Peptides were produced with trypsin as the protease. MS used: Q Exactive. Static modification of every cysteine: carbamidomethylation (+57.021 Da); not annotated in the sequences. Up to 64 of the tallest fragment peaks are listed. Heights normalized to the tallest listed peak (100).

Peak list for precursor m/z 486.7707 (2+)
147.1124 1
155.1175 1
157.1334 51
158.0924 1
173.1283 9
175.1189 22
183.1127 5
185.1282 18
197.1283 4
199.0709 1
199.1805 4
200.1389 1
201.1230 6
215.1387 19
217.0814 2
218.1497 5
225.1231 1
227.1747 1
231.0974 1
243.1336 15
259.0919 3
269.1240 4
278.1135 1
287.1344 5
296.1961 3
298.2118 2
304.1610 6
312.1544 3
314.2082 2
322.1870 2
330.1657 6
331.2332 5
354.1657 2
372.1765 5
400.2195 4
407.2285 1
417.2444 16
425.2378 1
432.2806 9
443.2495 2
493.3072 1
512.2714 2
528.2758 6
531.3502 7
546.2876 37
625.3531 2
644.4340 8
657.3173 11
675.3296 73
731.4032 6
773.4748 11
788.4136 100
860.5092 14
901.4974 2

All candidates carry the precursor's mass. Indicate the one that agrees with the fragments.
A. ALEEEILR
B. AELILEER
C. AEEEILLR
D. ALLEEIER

D

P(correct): 0.99
Assigned peaks:
788.41	y6
675.33	y5
157.13	a2
546.29	y4
175.12	y1
215.14	internal LE-CO
185.13	b2
417.24	y3
243.13	internal LE
657.32	y5-H2O
528.28	y4-H2O
304.16	y2
372.18	internal LEE
287.13	y2-NH3
199.18	internal LL-CO
400.22	y3-NH3
259.09	internal EE
354.17	internal LEE-H2O
298.21	b3
901.50	y7
158.09	y1-NH3
227.17	internal LL
225.12	internal LE-H2O
231.10	internal EE-CO
Likely interfering peptide: LSEIVTLAK, charge 2, m/z 487.30; its peaks: y1 147.11, b2 201.12, y2 218.15, b3 330.17, y3 331.23, y4 432.28, b4 443.25, y5 531.35, y6 644.43, y7 773.47, y8 860.51